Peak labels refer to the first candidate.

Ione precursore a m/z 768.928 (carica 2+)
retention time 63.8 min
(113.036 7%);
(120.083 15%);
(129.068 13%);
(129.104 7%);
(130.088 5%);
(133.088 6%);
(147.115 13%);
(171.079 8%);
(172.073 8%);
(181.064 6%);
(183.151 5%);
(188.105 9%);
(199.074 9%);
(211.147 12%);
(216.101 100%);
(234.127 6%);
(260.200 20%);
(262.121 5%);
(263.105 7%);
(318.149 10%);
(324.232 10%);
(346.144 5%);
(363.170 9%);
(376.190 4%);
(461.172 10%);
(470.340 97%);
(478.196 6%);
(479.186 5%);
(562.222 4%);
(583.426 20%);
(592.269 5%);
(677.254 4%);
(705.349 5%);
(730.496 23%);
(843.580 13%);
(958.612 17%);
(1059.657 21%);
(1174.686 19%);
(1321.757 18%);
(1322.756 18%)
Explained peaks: 120.083 = immonium F | 129.104 = y1-H2O+ | 130.088 = y1-NH3+ | 147.115 = y1+ | 183.151 = internal LP-CO | 188.105 = a2+ | 199.074 = b2-NH3+ | 211.147 = internal LP | 216.101 = b2+ | 234.127 = internal NF-CO | 260.200 = y2+ | 262.121 = internal NF | 263.105 = internal FD | 324.232 = internal LPI | 346.144 = b3-NH3+ | 363.170 = b3+ | 376.190 = internal DLF | 461.172 = b4-NH3+ | 470.340 = y4+ | 478.196 = b4+ | 479.186 = internal FDTD | 562.222 = b5-NH3+ | 583.426 = y5+ | 677.254 = b6-NH3+ | 730.496 = y6+ | 843.580 = y7+ | 958.612 = y8+ | 1059.657 = y9+ | 1174.686 = y10+ | 1321.757 = y11+ | 1322.756 = y11+ iso1
Putative peptide: TNFDTDLFLPIIK
Estimated probability: 99%
Elemental formula: C73H113N15O21; Monoisotopic mass: 1535.8235 Da; Share of listed intensity explained: 89%; Neutral mass: 1535.841 Da

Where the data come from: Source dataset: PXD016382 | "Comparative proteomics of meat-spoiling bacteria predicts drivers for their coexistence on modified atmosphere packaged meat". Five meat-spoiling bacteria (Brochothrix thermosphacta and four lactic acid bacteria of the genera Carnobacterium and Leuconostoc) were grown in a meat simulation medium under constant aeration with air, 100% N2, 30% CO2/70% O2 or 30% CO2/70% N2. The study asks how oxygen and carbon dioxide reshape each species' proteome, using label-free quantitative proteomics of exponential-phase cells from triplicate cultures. Recorded for this sample: material: bacterial cells; medium: meat simulation medium; time: exponential growth phase. Protein cleavage by trypsin. Setup: Q Exactive HF-X, HCD.